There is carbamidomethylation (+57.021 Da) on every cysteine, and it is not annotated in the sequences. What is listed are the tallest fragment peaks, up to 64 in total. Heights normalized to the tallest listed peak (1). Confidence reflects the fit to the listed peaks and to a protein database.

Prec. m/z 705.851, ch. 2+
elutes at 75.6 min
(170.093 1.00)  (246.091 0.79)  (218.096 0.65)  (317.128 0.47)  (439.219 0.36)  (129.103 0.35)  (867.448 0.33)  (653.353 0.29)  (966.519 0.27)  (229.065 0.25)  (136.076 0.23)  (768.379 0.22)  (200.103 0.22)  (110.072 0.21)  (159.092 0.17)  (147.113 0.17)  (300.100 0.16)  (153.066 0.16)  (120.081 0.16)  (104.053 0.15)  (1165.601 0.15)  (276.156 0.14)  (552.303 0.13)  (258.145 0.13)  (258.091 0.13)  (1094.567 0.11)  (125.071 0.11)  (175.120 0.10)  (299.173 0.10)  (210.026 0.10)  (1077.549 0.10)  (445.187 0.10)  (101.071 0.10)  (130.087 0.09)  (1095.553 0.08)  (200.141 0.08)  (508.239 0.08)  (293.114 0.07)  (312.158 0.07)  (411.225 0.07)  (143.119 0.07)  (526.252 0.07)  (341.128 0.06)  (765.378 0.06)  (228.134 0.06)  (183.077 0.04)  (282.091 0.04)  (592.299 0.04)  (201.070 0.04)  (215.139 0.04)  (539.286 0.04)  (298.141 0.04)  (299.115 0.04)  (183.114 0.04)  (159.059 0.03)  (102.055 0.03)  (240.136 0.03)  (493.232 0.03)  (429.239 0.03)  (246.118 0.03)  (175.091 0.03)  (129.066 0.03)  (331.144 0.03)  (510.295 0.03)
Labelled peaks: y1 (147.113); y2 (276.156); y3 (439.219); y4 (552.303); y5 (653.353); y6 (768.379); y7 (867.448); y8 (966.519); y9 (1094.567); y10 (1165.601); b2 (246.091); b3 (317.128); b4 (445.187); y1-H2O (129.103); y1-NH3 (130.087); y2-H2O (258.145); y9-NH3 (1077.549); b2-NH3 (229.065); b3-H2O (299.115); b3-NH3 (300.100); a2 (218.096); AQ internal (200.103); QV-CO internal (200.141); TL internal (215.139); QV internal (228.134); YE internal (293.114); AQV internal (299.173); MAQ internal (331.144); DTLY internal (493.232); imm. Q (101.071); imm. E (102.055); imm. M (104.053); imm. Y (136.076)
Assignment: NMAQVVDTLYEK (0.99)
Theoretical neutral mass: 1409.6861 Da; Bond coverage: 10 of 11; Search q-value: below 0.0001; Source protein: PCI domain-containing protein (BN1205_068740, B9PN16); Protein positions: 490-501; Taxon: Toxoplasma gondii; Neutral mass: 1409.687 Da; Residues whose order the peaks leave open: N1-M2

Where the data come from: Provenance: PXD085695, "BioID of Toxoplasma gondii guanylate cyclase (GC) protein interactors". The sample material stems from Toxoplasma gondii RH. Tachyzoites grown in HFF with 160 µM biotin for 18 h, lysed in RIPA; streptavidin magnetic bead capture, stringent washes, on-bead trypsin digestion; nanoLC-MS/MS on CSH C18 (2 h gradient), Q Exactive HF. The sample: strain: RH; material: tachyzoites (purified from human foreskin fibroblasts); treatment: biotin 160 µM; time: 18 h; medium: D10 medium on human foreskin fibroblasts; extract: streptavidin pull-down of biotinylated proteins, on-bead trypsin digest. Protease for the digest: trypsin.